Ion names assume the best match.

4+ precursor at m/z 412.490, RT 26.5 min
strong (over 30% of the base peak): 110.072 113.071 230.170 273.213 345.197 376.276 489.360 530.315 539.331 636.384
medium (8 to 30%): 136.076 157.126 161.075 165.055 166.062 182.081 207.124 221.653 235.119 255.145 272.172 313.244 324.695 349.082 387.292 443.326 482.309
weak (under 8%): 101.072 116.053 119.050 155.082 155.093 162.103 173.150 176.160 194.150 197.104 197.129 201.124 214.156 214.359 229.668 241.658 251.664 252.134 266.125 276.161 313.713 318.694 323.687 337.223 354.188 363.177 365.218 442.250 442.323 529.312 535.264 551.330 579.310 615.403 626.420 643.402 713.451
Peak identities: 376.276 -> y1 | 489.360 -> y2 | 626.420 -> y3 | 313.713 -> y3^2 | 713.451 -> y4 | 345.197 -> b1 | 442.250 -> b2 | 579.310 -> b3 | 354.188 -> b4^2 | 363.177 -> internal PHQ | 101.072 -> imm. Q | 110.072 -> imm. H | 230.170 -> whole tag
Proposed sequence: (tmt)-DPHQLNSHLK(tmt)
Est. probability: 0.99
Next best: none close
Chemical formula: C67[13C]8H121N19[15N]2O20; Monoisotopic mass: 1645.9306 Da; Explained intensity: 35%; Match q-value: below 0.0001; Measured neutral mass: 1645.931 Da; Residues whose order the peaks leave open: L5-N6

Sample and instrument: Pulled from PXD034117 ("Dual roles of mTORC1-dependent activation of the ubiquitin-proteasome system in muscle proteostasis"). Species sampled: Mus musculus. The digest was prepared with trypsin. For these measurements the instrument was Q Exactive HF.